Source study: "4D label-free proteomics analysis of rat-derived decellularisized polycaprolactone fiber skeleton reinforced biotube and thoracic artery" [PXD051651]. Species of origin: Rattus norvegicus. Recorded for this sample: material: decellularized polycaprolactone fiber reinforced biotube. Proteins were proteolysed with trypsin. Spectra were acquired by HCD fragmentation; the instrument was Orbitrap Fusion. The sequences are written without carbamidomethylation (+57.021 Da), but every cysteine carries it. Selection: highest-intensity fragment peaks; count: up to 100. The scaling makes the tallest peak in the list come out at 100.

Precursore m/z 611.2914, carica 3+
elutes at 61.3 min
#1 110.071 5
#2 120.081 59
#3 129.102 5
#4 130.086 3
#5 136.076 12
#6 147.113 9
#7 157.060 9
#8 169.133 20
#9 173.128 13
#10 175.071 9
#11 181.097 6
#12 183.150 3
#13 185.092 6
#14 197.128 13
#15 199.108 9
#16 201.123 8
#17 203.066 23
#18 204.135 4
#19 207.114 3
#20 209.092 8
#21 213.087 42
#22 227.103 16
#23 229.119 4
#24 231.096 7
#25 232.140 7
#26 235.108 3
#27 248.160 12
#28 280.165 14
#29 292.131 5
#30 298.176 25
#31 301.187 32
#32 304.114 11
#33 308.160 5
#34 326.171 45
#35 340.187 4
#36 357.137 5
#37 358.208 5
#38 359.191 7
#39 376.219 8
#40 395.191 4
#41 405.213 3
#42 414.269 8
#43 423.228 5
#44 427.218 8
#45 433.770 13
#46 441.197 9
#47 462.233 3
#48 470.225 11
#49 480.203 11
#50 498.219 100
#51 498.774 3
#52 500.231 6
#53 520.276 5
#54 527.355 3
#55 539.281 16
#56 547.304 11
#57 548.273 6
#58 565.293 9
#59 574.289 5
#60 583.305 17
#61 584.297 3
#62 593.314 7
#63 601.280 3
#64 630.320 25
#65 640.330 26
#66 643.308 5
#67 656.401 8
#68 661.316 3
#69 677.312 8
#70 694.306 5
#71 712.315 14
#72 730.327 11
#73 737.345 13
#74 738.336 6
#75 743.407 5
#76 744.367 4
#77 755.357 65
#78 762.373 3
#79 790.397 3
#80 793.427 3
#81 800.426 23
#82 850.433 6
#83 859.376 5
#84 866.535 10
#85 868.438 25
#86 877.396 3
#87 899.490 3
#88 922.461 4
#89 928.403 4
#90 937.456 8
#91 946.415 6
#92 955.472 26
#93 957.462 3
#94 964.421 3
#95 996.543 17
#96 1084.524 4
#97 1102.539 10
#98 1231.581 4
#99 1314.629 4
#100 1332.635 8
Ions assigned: y1 (147.113), y2 (248.160), y3 (376.219), y4 (539.281), y5 (640.330), y6 (755.357), y7 (868.438), y8 (955.472), y9 (1102.539), y10 (1231.581), y11 (1332.635), b2 (203.066), b3 (304.114), b5 (500.231), b6 (601.280), b7 (730.327), b8 (877.396), b9 (964.421), y1-H2O (129.102), y1-NH3 (130.086), y3-H2O (358.208), y3-NH3 (359.191), y6-H2O (737.345), y6-NH3 (738.336), y7-H2O (850.433), y8-H2O (937.456), y9-H2O (1084.524), y11-H2O (1314.629), b7-H2O (712.315), b8-H2O (859.376), b9-H2O (946.415), a2 (175.071), TPV-H2O internal (280.165), TPV internal (298.176), PVTE internal (427.218), PVTEF internal (574.289), PVTEFS internal (661.316), Imm-F (120.081), Imm-Y (136.076)
Candidate: SDTPVTEFSLDTYQTK [99%]
Formula: C80H122N18O31
Theoretical neutral mass: 1830.8523 Da
Error: +0.0 ppm
Share of listed intensity explained: 43%
Bonds covered: 13 of 15
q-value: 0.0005
Measured neutral mass: 1830.852 Da
Termini: one end was not made by the enzyme
Order not fixed by the main ion series: S1-D2, P4-V5